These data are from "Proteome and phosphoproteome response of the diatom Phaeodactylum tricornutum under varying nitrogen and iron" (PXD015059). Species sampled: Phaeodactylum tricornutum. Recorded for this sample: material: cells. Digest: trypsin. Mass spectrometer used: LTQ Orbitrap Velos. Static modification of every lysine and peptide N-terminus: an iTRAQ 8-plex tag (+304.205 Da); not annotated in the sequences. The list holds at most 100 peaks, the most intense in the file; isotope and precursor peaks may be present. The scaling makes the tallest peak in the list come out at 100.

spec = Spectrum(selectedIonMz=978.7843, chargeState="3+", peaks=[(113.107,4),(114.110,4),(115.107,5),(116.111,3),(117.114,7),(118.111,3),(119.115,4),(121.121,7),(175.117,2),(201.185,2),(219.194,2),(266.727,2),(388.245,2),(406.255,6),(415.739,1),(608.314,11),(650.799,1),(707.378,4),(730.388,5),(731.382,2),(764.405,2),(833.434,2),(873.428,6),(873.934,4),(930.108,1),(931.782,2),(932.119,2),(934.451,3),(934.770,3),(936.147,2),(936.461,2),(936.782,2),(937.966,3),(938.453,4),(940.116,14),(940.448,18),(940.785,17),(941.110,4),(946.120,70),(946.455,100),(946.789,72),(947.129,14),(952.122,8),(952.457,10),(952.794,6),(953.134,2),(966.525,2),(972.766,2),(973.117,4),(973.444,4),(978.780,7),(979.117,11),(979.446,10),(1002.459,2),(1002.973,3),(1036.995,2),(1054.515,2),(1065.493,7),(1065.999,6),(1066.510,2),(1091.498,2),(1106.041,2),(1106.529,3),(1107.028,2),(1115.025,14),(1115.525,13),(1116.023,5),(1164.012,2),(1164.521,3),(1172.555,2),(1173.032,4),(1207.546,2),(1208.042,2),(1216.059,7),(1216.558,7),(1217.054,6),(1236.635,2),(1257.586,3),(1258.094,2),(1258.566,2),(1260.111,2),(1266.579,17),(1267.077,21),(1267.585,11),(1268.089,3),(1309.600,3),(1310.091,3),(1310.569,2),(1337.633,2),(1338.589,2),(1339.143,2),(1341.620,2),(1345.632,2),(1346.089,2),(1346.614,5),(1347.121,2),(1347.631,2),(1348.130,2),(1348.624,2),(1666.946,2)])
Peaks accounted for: 175.117 (y1+ +R) | 730.388 (y8+) | 873.428 (y19++) | 937.966 (y20++ +E) | 1002.459 (y21++ +E) | 1164.012 (y24++ +VGS[Phospho]) | 406.255 (b1+ +T) | 608.314 (b3+ +SD) | 707.378 (b4+ +V) | 764.405 (b5+ +G) | 966.525 (y10-NH3+) | 1341.620 (y14-NH3+) | 1036.995 (y22-H3PO4++) | 1065.493 (y23-H3PO4++) | 1115.025 (y24-H3PO4++) | 1172.555 (y25-H3PO4++) | 1216.059 (y26-H3PO4++) | 833.434 (b6-H3PO4+) | 1091.498 (b8-H3PO4+) | 946.120 (precursor-H3PO4+++) | 972.766 (precursor-H2O+++) | 973.117 (precursor-NH3+++) | 978.780 (precursor+++) | 113.107 (reporter) | 114.110 (reporter) | 115.107 (reporter) | 116.111 (reporter) | 117.114 (reporter) | 118.111 (reporter) | 119.115 (reporter) | 121.121 (reporter) | 873.934 (y19++ isotope) | 946.455 (precursor-H3PO4+++ isotope) | 946.789 (precursor-H3PO4+++ 2nd isotope) | 947.129 (precursor-H3PO4+++ 3rd isotope) | 973.444 (precursor-NH3+++ isotope) | 979.117 (precursor+++ isotope) | 979.446 (precursor+++ 2nd isotope) | 1065.999 (y23-H3PO4++ isotope) | 1066.510 (y23-H3PO4++ 2nd isotope) | 1115.525 (y24-H3PO4++ isotope) | 1116.023 (y24-H3PO4++ 2nd isotope) | 1164.521 (y24++ isotope) | 1216.558 (y26-H3PO4++ isotope) | 1217.054 (y26-H3PO4++ 2nd isotope)
Top candidate: TSDVGS[Phospho]EEGSTAASNSSPRPGGLSSGR
P(correct): 90%
Modified residues: phosphorylation on S6 | Precursor mass error: +0.1 ppm | Bonds covered: 9 of 26 | Observed mass: 2933.331 Da | Order not shown by the fragments: S2-D3, G9-R19, P20-G26